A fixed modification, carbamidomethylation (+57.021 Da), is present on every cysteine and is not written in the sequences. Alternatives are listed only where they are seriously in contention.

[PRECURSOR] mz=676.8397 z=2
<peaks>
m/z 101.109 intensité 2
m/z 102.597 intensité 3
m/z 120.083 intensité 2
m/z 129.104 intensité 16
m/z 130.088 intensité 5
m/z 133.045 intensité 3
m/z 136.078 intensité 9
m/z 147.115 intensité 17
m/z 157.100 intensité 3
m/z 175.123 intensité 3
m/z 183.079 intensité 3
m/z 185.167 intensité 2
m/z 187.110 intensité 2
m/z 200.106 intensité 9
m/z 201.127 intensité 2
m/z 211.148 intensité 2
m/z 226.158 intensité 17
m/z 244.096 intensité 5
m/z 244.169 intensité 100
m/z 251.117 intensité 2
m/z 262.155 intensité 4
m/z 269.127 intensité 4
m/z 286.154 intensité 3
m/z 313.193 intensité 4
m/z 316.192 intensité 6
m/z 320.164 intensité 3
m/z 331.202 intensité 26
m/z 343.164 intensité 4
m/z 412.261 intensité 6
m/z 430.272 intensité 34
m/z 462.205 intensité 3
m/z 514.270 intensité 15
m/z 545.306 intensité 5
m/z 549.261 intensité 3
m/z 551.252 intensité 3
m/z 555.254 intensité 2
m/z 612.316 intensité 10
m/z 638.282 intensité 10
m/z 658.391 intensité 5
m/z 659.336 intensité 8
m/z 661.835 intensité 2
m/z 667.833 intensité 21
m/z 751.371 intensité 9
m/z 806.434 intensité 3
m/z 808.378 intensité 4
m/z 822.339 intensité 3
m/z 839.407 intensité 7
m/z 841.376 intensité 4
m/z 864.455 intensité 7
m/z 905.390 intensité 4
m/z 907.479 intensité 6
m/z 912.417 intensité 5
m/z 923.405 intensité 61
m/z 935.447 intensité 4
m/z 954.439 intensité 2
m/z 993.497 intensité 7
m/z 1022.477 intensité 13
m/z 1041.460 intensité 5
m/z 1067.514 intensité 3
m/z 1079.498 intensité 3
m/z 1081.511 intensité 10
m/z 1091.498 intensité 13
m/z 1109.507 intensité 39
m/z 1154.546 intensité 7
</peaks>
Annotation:
* 147.115 = y1
* 244.169 = y2
* 331.202 = y3
* 430.272 = y4
* 545.306 = y5
* 839.407 = y7
* 954.439 = y8
* 1067.514 = y9
* 612.316 = y10^2+
* 286.154 = b2
* 514.270 = b4
* 808.378 = b6
* 923.405 = b7
* 462.205 = b7^2+
* 1022.477 = b8
* 1109.507 = b9
* 555.254 = b9^2+
* 129.104 = y1-H2O
* 130.088 = y1-NH3
* 226.158 = y2-H2O
* 313.193 = y3-H2O
* 412.261 = y4-H2O
* 269.127 = b2-NH3
* 905.390 = b7-H2O
* 1091.498 = b9-H2O
* 1081.511 = a9
* 667.833 = p-H2O^2+
* 187.110 = internal VS
* 101.109 = imm K
* 136.078 = imm Y
Putative peptide: ERLDYMDVSPK 99%
PTMs: none | Precursor error: +15.3 ppm | Matched intensity: 75% | Protein: DNA-directed RNA polymerase subunit beta (rpoB, A0A1D2JV75) | Protein positions: 604-614 | Neutral mass: 1351.665 Da

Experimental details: The sample: material: bacterial cells; medium: meat simulation medium; time: exponential growth phase. The proteins underwent trypsin digestion. Setup: Q Exactive HF-X, HCD.